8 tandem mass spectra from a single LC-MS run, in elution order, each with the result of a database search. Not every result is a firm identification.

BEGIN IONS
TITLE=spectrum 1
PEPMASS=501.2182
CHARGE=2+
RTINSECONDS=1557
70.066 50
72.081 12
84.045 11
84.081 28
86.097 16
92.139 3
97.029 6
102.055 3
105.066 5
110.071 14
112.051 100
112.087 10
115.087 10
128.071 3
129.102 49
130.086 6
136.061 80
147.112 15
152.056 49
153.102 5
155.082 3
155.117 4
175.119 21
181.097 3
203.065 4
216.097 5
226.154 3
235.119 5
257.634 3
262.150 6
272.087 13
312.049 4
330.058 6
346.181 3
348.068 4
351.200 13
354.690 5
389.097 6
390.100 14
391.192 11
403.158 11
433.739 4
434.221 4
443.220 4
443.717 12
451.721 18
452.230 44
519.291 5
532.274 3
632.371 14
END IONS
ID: SDS[Phospho]LKESR - high, 95%
Modifications: phosphorylation on S3; Elemental formula: C36H65N12O19P; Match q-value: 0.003; Stretches of unproven order: S1-D2
Fragment annotation: prec-H3PO4++ (452.230), imm. K-NH3 (84.081), y(1) (175.119), imm. L/I (86.097), y(5) (632.371), y(6)-H3PO4++ (351.200), b(3)-H3PO4 (272.087), y(3) (391.192), imm. E-H2O (84.045), imm. R-NH3 (112.087), y(2) (262.150), y(4) (519.291), b(2) (203.065), imm. E (102.055)

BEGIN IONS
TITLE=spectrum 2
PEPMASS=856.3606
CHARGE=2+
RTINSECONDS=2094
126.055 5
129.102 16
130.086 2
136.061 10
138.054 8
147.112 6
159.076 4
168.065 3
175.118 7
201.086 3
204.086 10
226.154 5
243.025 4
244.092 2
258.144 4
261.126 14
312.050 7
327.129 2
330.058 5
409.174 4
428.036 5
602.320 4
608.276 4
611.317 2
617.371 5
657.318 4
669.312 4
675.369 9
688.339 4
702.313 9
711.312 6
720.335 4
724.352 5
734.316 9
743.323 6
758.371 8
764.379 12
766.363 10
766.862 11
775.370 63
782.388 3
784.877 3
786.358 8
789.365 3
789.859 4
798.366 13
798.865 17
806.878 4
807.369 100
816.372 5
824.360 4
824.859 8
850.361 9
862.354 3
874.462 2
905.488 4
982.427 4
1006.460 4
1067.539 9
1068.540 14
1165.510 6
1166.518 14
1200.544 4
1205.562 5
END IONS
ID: SSGS[Phospho]LGHRPSQEM[Oxidation]DK - high, 85% / S[Phospho]SGSLGHRPSQEM[Oxidation]DK - very low, 15%
Modifications: phosphorylation on S4 and oxidation on M13; Elemental formula: C64H107N22O29PS; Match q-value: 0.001; Protein's organism: Macaca mulatta; Stretches of unproven order: S1-S4, G6-H7, P9-E12, M13-D14
Fragment annotation for the first candidate: prec-H3PO4++ (807.369), y(1)-H2O (129.102), b(8)-H3PO4 (764.379), b(14)-H3PO4++ (734.316), y(7) (850.361), y(7)-CH4SO (786.358), prec-CH4SO++ isotope (824.859), y(1) (147.112), b(12)-H3PO4 (1205.562), y(13)-H3PO4++ (720.335), prec-CH4SO++ (824.360), y(11)++ (657.318), y(8) (1006.460), y(10) (1200.544), y(3) (409.174), b(7)-H3PO4 (608.276), b(8) (862.354), y(1)-NH3 (130.086)

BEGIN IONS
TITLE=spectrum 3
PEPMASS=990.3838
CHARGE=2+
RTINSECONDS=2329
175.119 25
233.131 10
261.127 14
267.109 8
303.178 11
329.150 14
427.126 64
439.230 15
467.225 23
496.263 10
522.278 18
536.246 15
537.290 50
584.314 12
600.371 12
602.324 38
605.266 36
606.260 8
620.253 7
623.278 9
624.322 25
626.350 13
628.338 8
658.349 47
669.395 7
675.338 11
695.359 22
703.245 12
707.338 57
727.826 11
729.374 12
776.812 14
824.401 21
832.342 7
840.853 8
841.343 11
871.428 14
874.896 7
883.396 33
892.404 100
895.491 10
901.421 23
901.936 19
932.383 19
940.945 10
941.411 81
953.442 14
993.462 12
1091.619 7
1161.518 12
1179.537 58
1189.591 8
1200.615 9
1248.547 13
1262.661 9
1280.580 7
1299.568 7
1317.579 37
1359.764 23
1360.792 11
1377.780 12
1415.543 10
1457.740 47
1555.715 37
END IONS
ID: LSEHS[Phospho]S[Phospho]PEEEASPHQR - very high, 99%
Modifications: phosphorylation on S5 and phosphorylation on S6; Elemental formula: C74H116N24O36P2; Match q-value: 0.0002; Protein's organism: Macaca mulatta; Stretches of unproven order: L1-H4, P7-E8, P13-H14
Fragment annotation: y(10) (1179.537), y(4) (537.290), y(5) (624.322), y(1) (175.119), b(4) (467.225), y(6) (695.359), y(7) (824.401), a(4) (439.230), b(5)-H3PO4 (536.246), y(13)-H3PO4++ (776.812), y(8) (953.442), y(10)-H2O (1161.518), b(6)-H3PO4 (703.245), y(2) (303.178)

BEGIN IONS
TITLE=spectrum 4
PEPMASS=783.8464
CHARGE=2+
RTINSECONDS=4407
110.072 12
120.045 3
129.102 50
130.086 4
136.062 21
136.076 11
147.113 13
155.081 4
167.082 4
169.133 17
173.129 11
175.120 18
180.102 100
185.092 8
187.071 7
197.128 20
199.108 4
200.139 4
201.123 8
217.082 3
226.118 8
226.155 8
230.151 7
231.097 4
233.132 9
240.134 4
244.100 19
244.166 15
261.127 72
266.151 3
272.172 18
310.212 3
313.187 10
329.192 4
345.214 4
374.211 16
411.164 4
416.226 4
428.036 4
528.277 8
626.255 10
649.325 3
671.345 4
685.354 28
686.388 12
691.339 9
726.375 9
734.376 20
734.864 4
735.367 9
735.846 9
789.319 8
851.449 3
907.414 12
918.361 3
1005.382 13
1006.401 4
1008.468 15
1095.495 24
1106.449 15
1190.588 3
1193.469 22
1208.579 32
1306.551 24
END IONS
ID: LM[Oxidation]LSTSEYSQS[Phospho]PK - high, 90%
Modifications: oxidation on M2 and phosphorylation on S11; Elemental formula: C63H104N15O27PS; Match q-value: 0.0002; Stretches of unproven order: L1-M2, T5-S6, S9-Q10
Fragment annotation: b(2) (261.127), y(1)-H2O (129.102), y(11)-H3PO4 (1208.579), y(10)-H3PO4 (1095.495), y(11) (1306.551), y(10) (1193.469), b(2)-CH4SO (197.128), b(3) (374.211), y(9)-H3PO4 (1008.468), y(9) (1106.449), y(2) (244.166), y(1) (147.113), y(8)-H3PO4 (907.414), internal-LS-CO (173.129), imm. Y (136.076), y(5) (626.255), y(3)-H3PO4 (313.187), y(6)-H3PO4 (691.339), a(2) (233.132), internal-LS (201.123), y(5)-H3PO4 (528.277), y(2)-H2O (226.155), y(6) (789.319), y(1)-NH3 (130.086), y(3) (411.164), b(3)-CH4SO (310.212), b(6) (649.325), internal-SE (217.082), y(7) (918.361)

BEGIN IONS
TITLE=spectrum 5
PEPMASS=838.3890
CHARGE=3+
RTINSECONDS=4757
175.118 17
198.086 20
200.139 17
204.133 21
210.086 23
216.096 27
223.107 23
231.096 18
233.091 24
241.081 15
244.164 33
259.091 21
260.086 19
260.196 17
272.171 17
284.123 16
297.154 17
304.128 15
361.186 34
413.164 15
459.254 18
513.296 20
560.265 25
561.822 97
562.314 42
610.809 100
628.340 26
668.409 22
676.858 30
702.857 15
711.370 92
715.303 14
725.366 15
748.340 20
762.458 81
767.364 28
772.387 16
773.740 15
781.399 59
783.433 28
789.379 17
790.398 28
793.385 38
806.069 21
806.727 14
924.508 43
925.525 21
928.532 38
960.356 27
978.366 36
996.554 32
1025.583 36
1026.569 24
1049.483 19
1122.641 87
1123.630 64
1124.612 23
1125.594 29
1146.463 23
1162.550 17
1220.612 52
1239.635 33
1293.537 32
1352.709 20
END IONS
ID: SGDSSGSGSGGAAPAFPPPS[Phospho]PPAPRPK - high, 90%
Modifications: phosphorylation on S20; Elemental formula: C105H162N31O39P; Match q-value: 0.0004; Protein's organism: Macaca mulatta; Stretches of unproven order: S1-D3, S4-A13, P14-A15, P17-S20, P21-R25, P26-K27
Fragment annotation: y(11)++ (610.809), y(11)-H3PO4++ (561.822), y(11)-H3PO4 (1122.641), y(7) (762.458), y(11) (1220.612), y(9)-H3PO4 (928.532), b(13) (978.366), y(10)-H3PO4 (1025.583), y(2) (244.164), b(16) (1293.537), b(13)-H2O (960.356), b(15) (1146.463), y(10)-H3PO4++ (513.296), b(3) (260.086), internal-GAAP (297.154)

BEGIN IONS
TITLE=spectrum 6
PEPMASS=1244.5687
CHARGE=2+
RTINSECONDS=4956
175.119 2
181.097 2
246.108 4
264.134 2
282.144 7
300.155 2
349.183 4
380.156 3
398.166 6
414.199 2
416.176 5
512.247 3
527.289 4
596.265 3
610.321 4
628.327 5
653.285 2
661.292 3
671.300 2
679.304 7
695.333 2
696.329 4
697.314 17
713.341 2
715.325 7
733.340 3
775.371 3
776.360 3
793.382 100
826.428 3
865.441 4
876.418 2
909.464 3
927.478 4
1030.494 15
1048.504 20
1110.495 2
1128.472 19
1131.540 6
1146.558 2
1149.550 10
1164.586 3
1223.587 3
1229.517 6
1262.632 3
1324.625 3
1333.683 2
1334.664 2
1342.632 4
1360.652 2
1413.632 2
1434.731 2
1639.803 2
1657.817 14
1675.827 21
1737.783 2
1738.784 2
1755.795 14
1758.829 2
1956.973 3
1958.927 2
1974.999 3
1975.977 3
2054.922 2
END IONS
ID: SGTSTPTTPGSTAITPGT[Phospho]PPSYSSR - moderate, 80% / SGTSTPTTPGS[Phospho]TAITPGTPPSYSSR - very low, 15%
Fragment annotation for the first candidate: y(7) (793.382), y(10) (1128.472), y(10)-H3PO4 (1030.494), y(17)-H3PO4 (1657.817), y(17) (1755.795), b(8)-H2O (715.325), y(6)-NH3 (679.304), internal-PPS (282.144), y(11)-H3PO4 (1131.540), y(11) (1229.517), b(5)-H2O (416.176), y(3) (349.183), b(15)-H2O (1342.632), y(6) (696.329), b(3) (246.108), y(7)-NH3 (776.360), y(20)-H3PO4 (1956.973), b(8) (733.340), y(4) (512.247), y(7)-H2O (775.371), internal-PGSTA (414.199), internal-TPT (300.155), y(20) (2054.922), y(17)-NH3 (1738.784), y(1) (175.119), y(8)-H3PO4 (876.418), internal-PPS-H2O (264.134), b(15) (1360.652), y(13) (1413.632), y(17)-H2O (1737.783)

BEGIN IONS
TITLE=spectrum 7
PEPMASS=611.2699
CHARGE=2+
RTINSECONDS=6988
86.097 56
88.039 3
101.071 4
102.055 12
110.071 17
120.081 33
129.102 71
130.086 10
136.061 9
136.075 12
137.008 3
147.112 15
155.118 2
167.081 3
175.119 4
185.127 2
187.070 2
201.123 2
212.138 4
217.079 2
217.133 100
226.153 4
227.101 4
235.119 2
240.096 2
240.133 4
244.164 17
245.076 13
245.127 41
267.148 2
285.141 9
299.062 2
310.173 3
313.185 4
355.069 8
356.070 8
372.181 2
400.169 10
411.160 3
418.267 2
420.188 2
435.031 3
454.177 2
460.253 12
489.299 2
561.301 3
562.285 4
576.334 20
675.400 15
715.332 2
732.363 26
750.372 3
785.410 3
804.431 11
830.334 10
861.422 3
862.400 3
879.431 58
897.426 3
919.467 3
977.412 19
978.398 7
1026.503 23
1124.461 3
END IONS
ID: PFFGNTFS[Phospho]PK - very high, 99%
Modifications: phosphorylation on S8; Elemental formula: C56H77N12O17P; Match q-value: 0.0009; Stretches of unproven order: G4-F7
Fragment annotation: a(2) (217.133), y(1)-H2O (129.102), y(8)-H3PO4 (879.431), b(2) (245.127), imm. F (120.081), y(7)-H3PO4 (732.363), y(9)-H3PO4 (1026.503), y(8) (977.412), y(2) (244.164), y(1) (147.112), y(4)-H3PO4 (460.253), y(1)-NH3 (130.086), y(7) (830.334), y(2)-H2O (226.153), y(3)-H3PO4 (313.185), prec-H3PO4++ (562.285), y(9) (1124.461), y(5)-H3PO4 (561.301), y(3) (411.160), internal-FGNT (420.188)

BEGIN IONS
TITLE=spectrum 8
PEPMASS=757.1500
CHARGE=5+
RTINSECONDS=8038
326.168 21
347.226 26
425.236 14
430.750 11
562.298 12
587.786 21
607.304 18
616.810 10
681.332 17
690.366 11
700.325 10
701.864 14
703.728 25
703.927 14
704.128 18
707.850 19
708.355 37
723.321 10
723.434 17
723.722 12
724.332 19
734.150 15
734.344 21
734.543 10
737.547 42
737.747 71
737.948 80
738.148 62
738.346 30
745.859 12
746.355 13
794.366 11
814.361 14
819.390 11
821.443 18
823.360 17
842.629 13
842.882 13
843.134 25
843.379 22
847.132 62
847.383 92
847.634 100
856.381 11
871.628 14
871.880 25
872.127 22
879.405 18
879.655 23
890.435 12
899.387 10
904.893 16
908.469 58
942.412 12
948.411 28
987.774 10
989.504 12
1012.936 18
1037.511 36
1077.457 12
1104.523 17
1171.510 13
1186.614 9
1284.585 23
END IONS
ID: VAKPDLVHQEAVDKEESYES[Phospho]SGEHESLTMESLK - moderate, 75% / VAKPDLVHQEAVDKEESYESS[Phospho]GEHESLTMESLK - very low, 15% / VAKPDLVHQEAVDKEES[Phospho]YESSGEHESLTMESLK - very low, 5%
Fragment annotation for the first candidate: prec-H3PO4^5 2nd isotope (737.948), prec-H3PO4^5 isotope (737.747), prec-H3PO4^5 3rd isotope (738.148), y(8) (908.469), prec-H3PO4^5 (737.547), y(6) (708.355), y(9) (1037.511), y(17)-H3PO4++ (948.411), y(3) (347.226), y(10)++ (587.786), internal-PDL (326.168), y(13)++ (724.332), y(5) (607.304), y(7) (821.443), y(18)-H3PO4++ (1012.936), y(15)-H3PO4++ (823.360), b(7) (723.434), y(16)-H3PO4++ (904.893), internal-PDLV (425.236), b(13)++ (701.864), internal-PDLVH (562.298), y(19)-H3PO4++ (1077.457), b(8)++ (430.750)

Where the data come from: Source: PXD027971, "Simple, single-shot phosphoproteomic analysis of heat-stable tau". The study covers Macaca mulatta and Rattus norvegicus. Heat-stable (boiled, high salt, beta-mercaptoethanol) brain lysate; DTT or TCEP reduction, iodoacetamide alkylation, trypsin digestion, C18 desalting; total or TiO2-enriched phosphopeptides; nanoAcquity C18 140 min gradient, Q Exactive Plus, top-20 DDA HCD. Recorded for this sample: material: dorsolateral prefrontal cortex; time: 25.3 years of age; age group: aged; extract: heat-stable fraction, TiO2 phosphopeptide enrichment. The proteins had been digested by trypsin.